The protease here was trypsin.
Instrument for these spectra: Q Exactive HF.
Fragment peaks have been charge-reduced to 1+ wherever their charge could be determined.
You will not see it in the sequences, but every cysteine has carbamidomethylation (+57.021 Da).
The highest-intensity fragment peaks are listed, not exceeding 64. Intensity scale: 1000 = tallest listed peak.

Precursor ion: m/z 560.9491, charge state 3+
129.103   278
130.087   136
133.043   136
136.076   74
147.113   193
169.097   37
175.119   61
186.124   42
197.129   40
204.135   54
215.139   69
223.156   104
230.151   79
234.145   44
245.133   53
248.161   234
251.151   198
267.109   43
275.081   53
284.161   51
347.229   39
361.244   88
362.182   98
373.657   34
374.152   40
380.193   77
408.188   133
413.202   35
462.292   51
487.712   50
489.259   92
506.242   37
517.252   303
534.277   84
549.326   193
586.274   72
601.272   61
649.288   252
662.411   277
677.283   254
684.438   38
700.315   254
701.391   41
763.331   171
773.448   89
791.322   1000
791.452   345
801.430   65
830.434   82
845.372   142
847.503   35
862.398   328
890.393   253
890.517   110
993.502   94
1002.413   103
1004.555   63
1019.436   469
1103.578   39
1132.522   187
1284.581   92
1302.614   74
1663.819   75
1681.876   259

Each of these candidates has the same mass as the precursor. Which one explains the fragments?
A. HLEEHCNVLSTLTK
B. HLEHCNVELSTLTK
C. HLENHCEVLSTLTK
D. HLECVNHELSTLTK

B, namely HLEHCNVELSTLTK. Matched b and y ions by option: 10 for A, 17 for B, 12 for C and 12 for D.

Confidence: secure
Ion assignments: 129.103 (y1-H2O), 130.087 (y1-NH3), 133.043 (imm(C(cam))), 147.113 (y1), 197.129 (internal TL-H2O), 215.139 (internal TL), 223.156 (a2), 230.151 (y2-H2O), 248.161 (y2), 251.151 (b2), 267.109 (internal EH), 275.081 (internal CN), 361.244 (y3), 362.182 (b3-H2O), 374.152 (internal CNV), 380.193 (b3), 462.292 (y4), 489.259 (a4), 517.252 (b4), 549.326 (y5), 601.272 (b10-H2O 2+), 649.288 (a5), 662.411 (y6), 677.283 (b5), 763.331 (a6), 773.448 (y7-H2O), 791.322 (b6), 791.452 (y7), 862.398 (a7), 890.393 (b7), 890.517 (y8), 1002.413 (b8-NH3), 1004.555 (y9), 1019.436 (b8), 1132.522 (b9)